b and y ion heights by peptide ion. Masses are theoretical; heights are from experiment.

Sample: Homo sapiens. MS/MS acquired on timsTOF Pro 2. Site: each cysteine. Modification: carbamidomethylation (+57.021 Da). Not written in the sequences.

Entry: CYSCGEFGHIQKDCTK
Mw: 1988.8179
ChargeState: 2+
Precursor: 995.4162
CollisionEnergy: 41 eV
mz: [408.191, 628.185, 651.313, 779.372, 1086.536, 1233.604]
int: [100, 51, 70, 51, 85, 20]
assignment: ["y3", "b5", "y5", "y6", "y9", "y10"]

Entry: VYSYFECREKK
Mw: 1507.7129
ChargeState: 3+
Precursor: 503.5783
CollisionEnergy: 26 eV
mz: [263.139, 275.208, 498.750, 580.282, 623.798, 705.330, 720.382, 849.425, 996.493]
int: [34, 25, 53, 44, 100, 83, 19, 34, 26]
assignment: ["b2", "y2", "y7^2", "y8^2", "y9^2", "y10^2", "y5", "y6", "y7"]

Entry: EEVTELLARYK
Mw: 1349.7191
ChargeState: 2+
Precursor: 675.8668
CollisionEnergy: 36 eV
mz: [259.092, 310.176, 459.209, 466.277, 537.314, 588.251, 650.398, 701.335, 763.482, 892.525, 993.573, 1041.557, 1092.641, 1204.621, 1221.684]
int: [41, 39, 53, 46, 29, 29, 42, 46, 100, 45, 30, 25, 83, 11, 26]
assignment: ["b2", "y2", "b4", "y3", "y4", "b5", "y5", "b6", "y6", "y7", "y8", "b9", "y9", "b10", "y10"]